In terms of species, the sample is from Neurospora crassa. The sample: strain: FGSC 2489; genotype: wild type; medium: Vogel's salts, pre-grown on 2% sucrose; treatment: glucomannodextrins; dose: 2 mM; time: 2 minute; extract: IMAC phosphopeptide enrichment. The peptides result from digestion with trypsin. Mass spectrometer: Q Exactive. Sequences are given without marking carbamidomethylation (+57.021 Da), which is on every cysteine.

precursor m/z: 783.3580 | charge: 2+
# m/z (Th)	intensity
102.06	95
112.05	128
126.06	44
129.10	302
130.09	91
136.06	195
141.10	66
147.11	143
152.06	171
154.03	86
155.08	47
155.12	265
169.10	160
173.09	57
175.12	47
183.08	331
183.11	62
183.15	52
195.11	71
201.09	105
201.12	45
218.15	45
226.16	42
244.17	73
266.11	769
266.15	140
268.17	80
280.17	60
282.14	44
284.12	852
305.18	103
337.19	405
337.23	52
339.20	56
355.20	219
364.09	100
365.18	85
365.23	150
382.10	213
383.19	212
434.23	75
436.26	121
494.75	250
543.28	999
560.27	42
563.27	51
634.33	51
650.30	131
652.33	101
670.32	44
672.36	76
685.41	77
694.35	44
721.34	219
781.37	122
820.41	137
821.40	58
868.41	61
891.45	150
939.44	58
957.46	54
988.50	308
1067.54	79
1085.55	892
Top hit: EAT(+79.97)VPPAVASEESAK, 99%
Mods: phosphorylation on T3; Precursor error: -0.5 ppm; Explained intensity: 64%; Measured neutral mass: 1564.701 Da
Peak assignments: y_11++ (543.28), y_11 (1085.55), b_3-H3PO4 (284.12), b_2-H2O (183.08), y_10 (988.50), y_1-H2O (129.10), y_10++ (494.75), y_7 (721.34), b_3 (382.10), b_4-H3PO4 (383.19), internal PA (169.10), y_9 (891.45), y_1 (147.11), internal PPA (266.15), y_8 (820.41), y_6 (650.30), internal PPAVA (436.26), b_2 (201.09), y_3 (305.18), b_3-H2O (364.09), a_1 (102.06), y_1-NH3 (130.09), internal PAV (268.17), y_11-H2O (1067.54), y_4 (434.23), internal PP (195.11), internal PA-CO (141.10), a_2 (173.09), internal PAVA (339.20), y_5 (563.27), y_13-H3PO4++ (634.33), y_2 (218.15), y_2-NH3 (201.12)